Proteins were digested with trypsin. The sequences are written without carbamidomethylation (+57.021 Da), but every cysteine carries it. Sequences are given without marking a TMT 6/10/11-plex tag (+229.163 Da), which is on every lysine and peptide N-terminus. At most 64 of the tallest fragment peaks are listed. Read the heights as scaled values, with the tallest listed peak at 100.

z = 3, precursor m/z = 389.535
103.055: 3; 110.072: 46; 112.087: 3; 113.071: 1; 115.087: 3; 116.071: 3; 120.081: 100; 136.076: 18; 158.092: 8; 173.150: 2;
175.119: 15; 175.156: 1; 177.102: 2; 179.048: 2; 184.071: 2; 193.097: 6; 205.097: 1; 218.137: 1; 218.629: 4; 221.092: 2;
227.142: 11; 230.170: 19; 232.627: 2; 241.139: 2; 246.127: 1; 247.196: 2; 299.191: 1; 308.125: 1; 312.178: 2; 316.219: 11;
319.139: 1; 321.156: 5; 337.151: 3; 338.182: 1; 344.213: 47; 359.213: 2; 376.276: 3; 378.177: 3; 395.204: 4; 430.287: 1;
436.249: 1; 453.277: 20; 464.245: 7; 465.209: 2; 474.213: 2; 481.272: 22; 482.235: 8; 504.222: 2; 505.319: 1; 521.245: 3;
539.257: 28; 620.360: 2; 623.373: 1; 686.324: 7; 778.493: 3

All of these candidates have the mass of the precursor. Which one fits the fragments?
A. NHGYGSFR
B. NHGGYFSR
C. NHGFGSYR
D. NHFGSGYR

Answer: D, NHFGSGYR.

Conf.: 0.99
Ion assignments:
175.119 y1
338.182 y2
395.204 y3
482.235 y4
539.257 y5
686.324 y6
344.213 b1
481.272 b2
241.139 b2++
158.092 y1-NH3
321.156 y2-NH3
378.177 y3-NH3
465.209 y4-NH3
521.245 y5-H2O
464.245 b2-NH3
232.627 b2-NH3++
316.219 a1
453.277 a2
177.102 int FG-CO
193.097 int GY-CO
205.097 int FG
221.092 int GY
308.125 int SGY
110.072 imm. H
112.087 imm. R-NH3
120.081 imm. F
136.076 imm. Y
230.170 tag ion